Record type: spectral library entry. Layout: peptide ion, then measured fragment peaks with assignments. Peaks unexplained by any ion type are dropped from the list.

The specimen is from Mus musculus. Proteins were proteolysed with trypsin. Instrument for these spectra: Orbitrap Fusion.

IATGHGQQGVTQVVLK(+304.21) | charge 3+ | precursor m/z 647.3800
pico m/z 157.134, int. 9.19 a2
pico m/z 185.129, int. 10.84 b2
pico m/z 186.088, int. 7.71 internal GQ
pico m/z 230.114, int. 31.54 internal TQ
pico m/z 305.215, int. 7.38 intact tag
pico m/z 425.713, int. 21.74 b9 2+
pico m/z 451.322, int. 100.00 y1
pico m/z 452.263, int. 8.20 a5
pico m/z 480.258, int. 17.29 b5
pico m/z 525.771, int. 10.22 b11 2+
pico m/z 537.280, int. 9.04 b6
pico m/z 564.406, int. 96.68 y2
pico m/z 663.474, int. 61.72 y3
pico m/z 665.338, int. 19.34 b7
pico m/z 762.544, int. 13.78 y4
pico m/z 793.397, int. 21.20 b8
pico m/z 850.419, int. 56.40 b9
pico m/z 921.495, int. 9.95 a10
pico m/z 949.488, int. 42.85 b10
pico m/z 1032.524, int. 23.07 b11-H2O
pico m/z 1050.535, int. 14.18 b11
pico m/z 1160.582, int. 11.02 b12-H2O
pico m/z 1178.589, int. 16.32 b12
Assignment confidence: firm, 99%

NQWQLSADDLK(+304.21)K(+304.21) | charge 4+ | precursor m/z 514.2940
pico m/z 159.077, int. 17.55 internal SA
pico m/z 159.092, int. 31.78 W immonium
pico m/z 187.072, int. 8.62 internal AD
pico m/z 201.124, int. 14.03 internal LS
pico m/z 226.083, int. 24.45 b2-NH3
pico m/z 231.062, int. 7.04 internal DD
pico m/z 243.110, int. 86.30 b2
pico m/z 274.104, int. 9.94 internal SAD
pico m/z 302.099, int. 11.24 internal ADD
pico m/z 305.216, int. 63.19 intact tag
pico m/z 315.146, int. 26.53 internal QW
pico m/z 389.132, int. 8.11 internal SADD
pico m/z 412.163, int. 10.91 b3-NH3
pico m/z 429.189, int. 45.02 b3
pico m/z 442.316, int. 93.46 y2 2+
pico m/z 451.321, int. 100.00 y1
pico m/z 498.858, int. 30.59 y3 2+
pico m/z 540.222, int. 11.61 b4-NH3
pico m/z 556.372, int. 24.54 y4 2+
pico m/z 557.248, int. 33.20 b4
pico m/z 613.885, int. 29.46 y5 2+
pico m/z 649.404, int. 16.63 y6 2+
pico m/z 670.332, int. 10.93 b5
pico m/z 692.920, int. 11.43 y7 2+
Assignment confidence: firm, 99%

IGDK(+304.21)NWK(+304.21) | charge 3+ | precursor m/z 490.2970
pico m/z 143.118, int. 3.99 a2
pico m/z 159.092, int. 63.18 W immonium
pico m/z 171.113, int. 6.76 b2
pico m/z 173.056, int. 3.15 internal GD
pico m/z 286.141, int. 5.33 b3
pico m/z 305.215, int. 51.51 intact tag
pico m/z 310.691, int. 7.09 y2-NH3 2+
pico m/z 451.321, int. 100.00 y1
pico m/z 547.353, int. 6.96 internal K(+304.21)N
pico m/z 548.337, int. 10.47 internal DK(+304.21)
pico m/z 605.359, int. 35.28 internal GDK(+304.21)
pico m/z 637.400, int. 20.81 y2
pico m/z 662.380, int. 5.88 internal DK(+304.21)N
pico m/z 669.888, int. 3.77 y6-NH3 2+
pico m/z 718.443, int. 6.63 b4
pico m/z 719.400, int. 13.67 internal GDK(+304.21)N
pico m/z 734.416, int. 5.33 y3-NH3
pico m/z 751.442, int. 6.98 y3
pico m/z 815.457, int. 8.19 b5-NH3
Assignment confidence: firm, 98%

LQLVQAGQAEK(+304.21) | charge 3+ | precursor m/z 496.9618
pico m/z 186.088, int. 20.57 internal GQ
pico m/z 200.103, int. 10.42 internal QA
pico m/z 214.156, int. 9.03 a2
pico m/z 225.124, int. 12.01 b2-NH3
pico m/z 228.135, int. 14.31 internal VQ
pico m/z 242.151, int. 86.62 b2
pico m/z 257.125, int. 12.26 internal QAG
pico m/z 281.681, int. 8.91 y2-H2O 2+
pico m/z 299.173, int. 9.42 internal VQA
pico m/z 305.215, int. 22.78 intact tag
pico m/z 341.219, int. 15.39 internal QLV
pico m/z 355.235, int. 42.19 b3
pico m/z 451.322, int. 100.00 y1
pico m/z 454.304, int. 17.33 b4
pico m/z 469.278, int. 11.44 internal QLVQ
pico m/z 562.353, int. 11.88 y2-H2O
pico m/z 580.364, int. 55.96 y2
pico m/z 582.362, int. 19.97 b5
pico m/z 651.402, int. 46.61 y3
Assignment confidence: firm, 99%